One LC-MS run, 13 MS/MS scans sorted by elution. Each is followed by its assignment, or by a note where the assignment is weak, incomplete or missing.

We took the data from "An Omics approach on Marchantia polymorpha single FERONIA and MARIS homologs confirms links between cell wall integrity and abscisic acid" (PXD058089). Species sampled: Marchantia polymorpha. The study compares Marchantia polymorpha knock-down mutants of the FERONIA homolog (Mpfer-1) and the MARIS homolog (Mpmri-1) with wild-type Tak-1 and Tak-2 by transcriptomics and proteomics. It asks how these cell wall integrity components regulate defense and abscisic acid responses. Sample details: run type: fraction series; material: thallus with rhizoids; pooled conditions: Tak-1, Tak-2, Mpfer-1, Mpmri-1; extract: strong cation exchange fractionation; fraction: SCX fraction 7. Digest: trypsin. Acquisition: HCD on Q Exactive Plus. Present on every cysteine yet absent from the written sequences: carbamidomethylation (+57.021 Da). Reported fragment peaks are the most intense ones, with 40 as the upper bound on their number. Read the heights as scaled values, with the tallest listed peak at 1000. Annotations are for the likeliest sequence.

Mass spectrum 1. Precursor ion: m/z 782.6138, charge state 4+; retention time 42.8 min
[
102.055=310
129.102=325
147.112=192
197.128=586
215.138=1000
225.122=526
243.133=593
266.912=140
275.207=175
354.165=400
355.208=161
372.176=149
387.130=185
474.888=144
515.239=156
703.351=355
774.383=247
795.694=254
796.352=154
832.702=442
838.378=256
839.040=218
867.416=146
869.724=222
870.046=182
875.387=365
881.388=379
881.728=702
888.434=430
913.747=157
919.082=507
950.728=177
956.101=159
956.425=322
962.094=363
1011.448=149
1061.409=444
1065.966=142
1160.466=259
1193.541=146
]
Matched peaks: 147.112 = y1 +K, 275.207 = y2 +K, 703.351 = y6, 774.383 = y7 +A, 888.434 = y8 +N, 795.694 = y22+++, 838.378 = y23+++ +Q, 881.388 = y24+++ +E, 919.082 = y25+++ +L, 962.094 = y26+++ +E, 243.133 = b2 +EL, 372.176 = b3 +E, 870.046 = b24+++, 129.102 = y1-H2O, 225.122 = b2-H2O, 354.165 = b3-H2O, 796.352 = b14-H2O++, 102.055 = a1, 215.138 = a2, 881.728 = y24+++ iso1
Best match: ELELEQEQEEHGASKGEESVNAPSDEKK at M+1
Confidence: probable
Runners-up: none found

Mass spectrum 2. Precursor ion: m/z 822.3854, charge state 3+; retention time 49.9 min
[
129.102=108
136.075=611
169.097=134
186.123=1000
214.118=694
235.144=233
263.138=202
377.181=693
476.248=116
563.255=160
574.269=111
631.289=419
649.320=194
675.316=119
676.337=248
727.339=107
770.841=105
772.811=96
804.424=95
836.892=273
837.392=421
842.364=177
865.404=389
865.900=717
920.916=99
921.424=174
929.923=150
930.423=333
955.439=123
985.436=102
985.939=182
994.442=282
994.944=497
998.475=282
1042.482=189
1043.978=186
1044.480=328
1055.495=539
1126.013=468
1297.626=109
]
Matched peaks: 574.269 = y8, 631.289 = y9 +G, 998.475 = y14, 1055.495 = y15 +G, 1297.626 = y17 +NK, 649.320 = y17++, 836.892 = y20++ +PYD, 865.404 = y21++ +G, 929.923 = y22++ +E, 994.442 = y23++ +E, 1043.978 = y24++ +V, 214.118 = b2 +NV, 377.181 = b3 +Y, 476.248 = b4 +V, 920.916 = y22-H2O++, 985.436 = y23-H2O++, 985.939 = y23-NH3++, 186.123 = a2, 235.144 = internal-VY-CO, 263.138 = internal-VY, 136.075 = Y immonium, 837.392 = y20++ iso1, 865.900 = y21++ iso1, 921.424 = y22-H2O++ iso1, 930.423 = y22++ iso1, 994.944 = y23++ iso1, 1044.480 = y24++ iso1
Best match: NVYVEEGPYDNKGPGGGVGGGGGGGGR at M+2
Confidence: probable
Runners-up: none found

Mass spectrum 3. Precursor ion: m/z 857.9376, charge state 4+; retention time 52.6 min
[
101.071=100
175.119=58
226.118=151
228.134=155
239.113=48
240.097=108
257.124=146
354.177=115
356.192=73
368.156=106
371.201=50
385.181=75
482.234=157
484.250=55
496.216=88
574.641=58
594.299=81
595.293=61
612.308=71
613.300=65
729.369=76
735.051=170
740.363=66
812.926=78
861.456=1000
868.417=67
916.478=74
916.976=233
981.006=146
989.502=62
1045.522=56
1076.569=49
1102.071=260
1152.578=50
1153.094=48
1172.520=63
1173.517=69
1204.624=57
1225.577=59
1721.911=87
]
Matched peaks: 175.119 = y1 +R, 594.299 = y4 +YQQ, 1076.569 = y8, 1204.624 = y9 +Q, 812.926 = y13++, 1721.911 = y14 +P, 861.456 = y14++, 574.641 = y14+++, 989.502 = y16++ +QQ, 1102.071 = y18++ +PQ, 735.051 = y18+++, 1152.578 = y19++ +T, 228.134 = b2 +VQ, 356.192 = b3 +Q, 484.250 = b4 +Q, 612.308 = b5 +Q, 740.363 = b6 +Q, 868.417 = b7 +Q, 1225.577 = b10 +QQT, 916.478 = y15-H2O++, 916.976 = y15-NH3++, 981.006 = y16-NH3++, 595.293 = b5-NH3, 226.118 = internal-PQ, 257.124 = internal-QQ, 354.177 = internal-PQQ, 385.181 = internal-QQQ, 482.234 = internal-PQQQ, 101.071 = Q immonium
Best match: VQQQQQQQQTPQQQPPSVHQQQLIYQQR at M+1
Confidence: confident
Runners-up: none found

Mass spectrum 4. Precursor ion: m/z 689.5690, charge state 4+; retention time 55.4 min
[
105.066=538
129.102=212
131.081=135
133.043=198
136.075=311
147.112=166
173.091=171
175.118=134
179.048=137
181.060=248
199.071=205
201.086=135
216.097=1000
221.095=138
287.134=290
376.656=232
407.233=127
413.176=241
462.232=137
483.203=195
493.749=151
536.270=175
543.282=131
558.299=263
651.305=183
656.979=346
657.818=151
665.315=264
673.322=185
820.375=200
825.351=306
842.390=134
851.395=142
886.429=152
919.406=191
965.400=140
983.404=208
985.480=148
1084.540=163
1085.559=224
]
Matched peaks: 147.112 = y1 +K, 407.233 = y3 +M(ox)L, 536.270 = y4 +E, 665.315 = y5 +E, 825.351 = y6 +C, 413.176 = y6++, 983.404 = y8 +GT, 216.097 = b2 +SQ, 287.134 = b3 +A, 651.305 = b12++, 851.395 = b16++, 129.102 = y1-H2O, 965.400 = y8-H2O, 483.203 = y8-H2O++, 199.071 = b2-NH3, 842.390 = b16-H2O++, 173.091 = internal-AT, 201.086 = internal-AE, 133.043 = C(cam) immonium, 136.075 = Y immonium
Best match: SQAETGEIKGHYLN(deam)ATAGTCEEM(ox)LK
Confidence: likely
Runners-up: SQAETGEIKGHYLNATAGTCEEM(ox)LK at M+1, unlikely
The 1 Da shift has two readings: isotope or deamidation.

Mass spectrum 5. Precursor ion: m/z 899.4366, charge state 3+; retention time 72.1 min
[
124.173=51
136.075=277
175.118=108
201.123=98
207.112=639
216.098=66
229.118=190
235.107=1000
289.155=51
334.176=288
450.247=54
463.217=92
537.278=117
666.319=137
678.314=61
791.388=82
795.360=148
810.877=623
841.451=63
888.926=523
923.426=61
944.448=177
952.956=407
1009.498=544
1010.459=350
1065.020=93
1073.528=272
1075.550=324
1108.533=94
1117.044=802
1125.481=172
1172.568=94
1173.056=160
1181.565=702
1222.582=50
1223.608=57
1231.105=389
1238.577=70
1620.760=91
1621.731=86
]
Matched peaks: 175.118 = y1 +R, 450.247 = y4 +GAF, 537.278 = y5 +S, 666.319 = y6 +E, 795.360 = y7 +E, 923.426 = y8 +Q, 1010.459 = y9 +S, 1125.481 = y10 +D, 1620.760 = y15, 810.877 = y15++, 888.926 = y16++ +R, 952.956 = y17++ +Q, 1009.498 = y18++ +L, 1073.528 = y19++ +Q, 1117.044 = y20++ +S, 1181.565 = y21++ +E, 1231.105 = y22++ +V, 235.107 = b2 +AY, 334.176 = b3 +V, 463.217 = b4 +E, 678.314 = b6 +SQ, 791.388 = b7 +L, 1075.550 = b9 +QR, 944.448 = y17-NH3++, 1065.020 = y19-NH3++, 1108.533 = y20-NH3++, 1172.568 = y21-H2O++, 1173.056 = y21-NH3++, 1222.582 = y22-NH3++, 207.112 = a2, 201.123 = internal-SL, 216.098 = internal-SQ, 229.118 = internal-VE, 136.075 = Y immonium
Best match: AYVESQLQRPPTSLDSQEESGAFR at M+1
Confidence: confident
Runners-up: none found

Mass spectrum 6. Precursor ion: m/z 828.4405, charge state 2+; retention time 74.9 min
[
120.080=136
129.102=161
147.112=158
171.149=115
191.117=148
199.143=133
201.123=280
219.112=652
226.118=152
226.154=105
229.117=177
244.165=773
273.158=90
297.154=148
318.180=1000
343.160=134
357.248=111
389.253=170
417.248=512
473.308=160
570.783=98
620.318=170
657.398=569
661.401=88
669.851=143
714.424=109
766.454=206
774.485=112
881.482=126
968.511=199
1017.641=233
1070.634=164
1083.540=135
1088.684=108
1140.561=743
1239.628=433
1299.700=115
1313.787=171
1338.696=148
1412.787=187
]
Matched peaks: 147.112 = y1 +K, 473.308 = y5, 766.454 = y8 +GHV, 881.482 = y9 +N(deam), 968.511 = y10 +S, 1083.540 = y11 +D, 1140.561 = y12 +G, 570.783 = y12++, 1239.628 = y13 +V, 620.318 = y13++, 1338.696 = y14 +V, 669.851 = y14++, 219.112 = b2 +AF, 318.180 = b3 +V, 417.248 = b4 +V, 129.102 = y1-H2O, 191.117 = a2, 389.253 = a4, 171.149 = internal-VV-CO, 199.143 = internal-VV, 120.080 = F immonium
Best match: AFVVVGDSN(deam)GHVGLGVK
Confidence: confident
Runners-up: none found

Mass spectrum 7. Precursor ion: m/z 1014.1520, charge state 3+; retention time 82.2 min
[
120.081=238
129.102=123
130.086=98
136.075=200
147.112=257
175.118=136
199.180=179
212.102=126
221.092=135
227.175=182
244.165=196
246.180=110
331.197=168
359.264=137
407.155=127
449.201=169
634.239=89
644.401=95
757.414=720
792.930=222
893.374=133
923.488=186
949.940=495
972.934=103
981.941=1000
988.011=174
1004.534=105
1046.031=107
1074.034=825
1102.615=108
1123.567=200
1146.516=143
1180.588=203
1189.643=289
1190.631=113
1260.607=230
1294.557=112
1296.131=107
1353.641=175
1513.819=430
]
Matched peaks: 147.112 = y1 +K, 246.180 = y2 +V, 359.264 = y3 +L, 644.401 = y6 +GLD, 1102.615 = y10, 1189.643 = y11 +S, 1513.819 = y14 +PNI, 757.414 = y14++, 792.930 = y15++ +A, 923.488 = y18++ +GGF, 988.011 = y19++ +E, 1074.034 = y21++ +GD, 1123.567 = y22++ +V, 1180.588 = y23++ +N, 1260.607 = y24++ +C, 1296.131 = y25++ +A, 1353.641 = y26++ +D, 221.092 = b2 +YG, 449.201 = b4 +ID, 893.374 = b8, 129.102 = y1-H2O, 130.086 = y1-NH3, 212.102 = internal-PN, 120.081 = F immonium, 136.075 = Y immonium
Best match: YGIDACNVGDEGGFAPNISSNKEGLDLVK at M+1
Confidence: confident
Runners-up: none found

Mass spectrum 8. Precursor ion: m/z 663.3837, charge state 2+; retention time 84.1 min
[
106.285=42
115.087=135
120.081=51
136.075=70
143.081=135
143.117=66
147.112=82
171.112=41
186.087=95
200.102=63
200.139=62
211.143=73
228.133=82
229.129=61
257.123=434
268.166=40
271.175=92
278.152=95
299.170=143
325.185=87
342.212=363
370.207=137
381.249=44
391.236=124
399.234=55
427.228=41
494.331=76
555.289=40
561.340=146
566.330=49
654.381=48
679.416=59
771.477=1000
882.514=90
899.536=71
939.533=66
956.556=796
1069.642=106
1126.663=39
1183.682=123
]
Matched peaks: 147.112 = y1 +K, 278.152 = y2 +M, 391.236 = y3 +L, 561.340 = y5 +GL, 771.477 = y7 +PL, 899.536 = y8 +Q, 956.556 = y9 +G, 1069.642 = y10 +I, 1126.663 = y11 +G, 1183.682 = y12 +G, 143.081 = b2 +AA, 200.102 = b3 +G, 257.123 = b4 +G, 370.207 = b5 +I, 427.228 = b6 +G, 555.289 = b7 +Q, 882.514 = y8-NH3, 939.533 = y9-NH3, 115.087 = a2, 229.129 = a4, 342.212 = a5, 399.234 = a6, 654.381 = parent-H2O++, 143.117 = internal-GI-CO, 171.112 = internal-GI, 186.087 = internal-GQ, 211.143 = internal-PL, 228.133 = internal-GGI, 268.166 = internal-PLG, 299.170 = internal-IGQ, 381.249 = internal-PLGL, 494.331 = internal-PLGLL
Best match: AAGGIGQPLGLLMK
Confidence: confident
Runners-up: none found

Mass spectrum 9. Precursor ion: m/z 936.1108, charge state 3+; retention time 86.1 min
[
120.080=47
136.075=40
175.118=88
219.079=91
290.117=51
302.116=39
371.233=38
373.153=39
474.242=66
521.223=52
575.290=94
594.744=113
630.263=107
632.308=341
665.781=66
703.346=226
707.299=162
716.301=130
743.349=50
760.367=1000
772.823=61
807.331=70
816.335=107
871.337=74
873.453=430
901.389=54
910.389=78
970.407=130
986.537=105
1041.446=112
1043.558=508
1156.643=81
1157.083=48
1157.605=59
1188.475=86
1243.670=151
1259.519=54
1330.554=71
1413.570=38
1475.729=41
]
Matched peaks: 175.118 = y1 +R, 474.242 = y4 +NNA, 575.290 = y5 +T, 632.308 = y6 +G, 703.346 = y7 +A, 760.367 = y8 +G, 873.453 = y9 +I, 986.537 = y10 +L, 1043.558 = y11 +G, 1156.643 = y12 +L, 1243.670 = y13 +S, 871.337 = b8, 970.407 = b9 +V, 1041.446 = b10 +A, 521.223 = b10++, 1188.475 = b11 +M(ox), 594.744 = b11++, 1259.519 = b12 +A, 630.263 = b12++, 1330.554 = b13 +A, 665.781 = b13++, 716.301 = b14++ +T, 910.389 = b18++, 743.349 = y8-NH3, 707.299 = b14-H2O++, 772.823 = b15-H2O++, 816.335 = b16-H2O++, 901.389 = b18-H2O++, 219.079 = internal-AM(ox), 290.117 = internal-AM(ox)A
Best match: LSHDSDSEVAM(ox)AATMSLGLIGAGTNNAR at M+1
Confidence: confident
Runners-up: none found

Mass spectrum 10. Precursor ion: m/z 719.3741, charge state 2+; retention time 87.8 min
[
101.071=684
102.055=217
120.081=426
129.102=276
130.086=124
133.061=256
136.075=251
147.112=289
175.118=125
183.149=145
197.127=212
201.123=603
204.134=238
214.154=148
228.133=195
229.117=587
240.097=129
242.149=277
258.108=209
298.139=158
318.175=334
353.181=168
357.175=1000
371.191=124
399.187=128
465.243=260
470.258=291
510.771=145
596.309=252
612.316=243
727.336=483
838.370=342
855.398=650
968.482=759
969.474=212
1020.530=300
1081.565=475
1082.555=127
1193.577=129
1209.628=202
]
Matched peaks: 147.112 = y1 +K, 204.134 = y2 +G, 318.175 = y3 +N, 465.243 = y4 +F, 612.316 = y5 +F, 727.336 = y6 +D, 855.398 = y7 +Q, 968.482 = y8 +L, 1081.565 = y9 +L, 1209.628 = y10 +Q, 229.117 = b2 +VQ(deam), 357.175 = b3 +Q, 470.258 = b4 +L, 129.102 = y1-H2O, 130.086 = y1-NH3, 838.370 = y7-NH3, 596.309 = y10-H2O++, 201.123 = a2, 214.154 = internal-QL-CO, 242.149 = internal-QL, 258.108 = internal-Q(deam)Q, 371.191 = internal-Q(deam)QL, 101.071 = Q immonium, 120.081 = F immonium
Best match: VQ(deam)QLLQDFFNGK
Confidence: confident
Runners-up: none found

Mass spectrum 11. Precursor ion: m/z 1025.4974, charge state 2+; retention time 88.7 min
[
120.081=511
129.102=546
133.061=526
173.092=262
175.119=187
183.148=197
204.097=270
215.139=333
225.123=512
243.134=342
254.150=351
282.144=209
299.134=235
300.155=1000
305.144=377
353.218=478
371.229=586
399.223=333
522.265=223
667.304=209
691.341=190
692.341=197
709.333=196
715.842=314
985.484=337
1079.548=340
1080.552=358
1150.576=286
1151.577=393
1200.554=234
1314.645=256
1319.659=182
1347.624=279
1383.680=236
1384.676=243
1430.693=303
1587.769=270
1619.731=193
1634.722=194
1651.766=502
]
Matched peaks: 691.341 = y6, 1079.548 = y10, 1150.576 = y11 +A, 1384.676 = y13 +AY, 129.102 = y1-H2O, 299.134 = b4-H2O, 120.081 = F immonium, 692.341 = y6 iso1, 1080.552 = y10 iso1, 1151.577 = y11 iso1
Best match: GSATLSM(ox)AYAGALFAEACLK at M+2
Confidence: possible
Runners-up: none found

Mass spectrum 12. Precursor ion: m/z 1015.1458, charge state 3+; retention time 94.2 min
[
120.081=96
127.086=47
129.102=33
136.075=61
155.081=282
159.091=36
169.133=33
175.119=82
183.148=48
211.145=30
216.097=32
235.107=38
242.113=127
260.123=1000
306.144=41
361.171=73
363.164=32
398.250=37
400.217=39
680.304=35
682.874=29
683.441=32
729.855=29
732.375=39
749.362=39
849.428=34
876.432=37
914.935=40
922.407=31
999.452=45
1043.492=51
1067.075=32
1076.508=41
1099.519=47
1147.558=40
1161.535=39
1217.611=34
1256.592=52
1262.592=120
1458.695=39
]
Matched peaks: 260.123 = y3 +PGS, 361.171 = y4 +T, 155.081 = b2 +GP, 1076.508 = b10, 1147.558 = b11 +A, 1262.592 = b12 +D, 1458.695 = b14 +PV, 729.855 = b14++, 914.935 = b18++, 1043.492 = b20++ +WA, 242.113 = y3-H2O, 999.452 = b19-NH3++, 127.086 = a2, 216.097 = internal-TN, 235.107 = internal-AY, 306.144 = internal-AYA, 363.164 = internal-TNF, 120.081 = F immonium, 136.075 = Y immonium, 159.091 = W immonium
Best match: GPIENLSDHLADPVANNAWAYATNFTPGS at M+1
Confidence: probable
Runners-up: none found

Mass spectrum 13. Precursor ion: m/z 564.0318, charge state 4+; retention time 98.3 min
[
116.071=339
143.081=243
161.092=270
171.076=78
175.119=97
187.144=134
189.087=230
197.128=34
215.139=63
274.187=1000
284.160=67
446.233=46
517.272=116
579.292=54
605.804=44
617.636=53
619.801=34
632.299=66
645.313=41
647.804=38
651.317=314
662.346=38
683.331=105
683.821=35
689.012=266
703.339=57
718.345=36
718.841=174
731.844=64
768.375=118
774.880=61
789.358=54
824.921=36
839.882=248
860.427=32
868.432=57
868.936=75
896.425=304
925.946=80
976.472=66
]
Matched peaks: no assignments
Best match: no confident match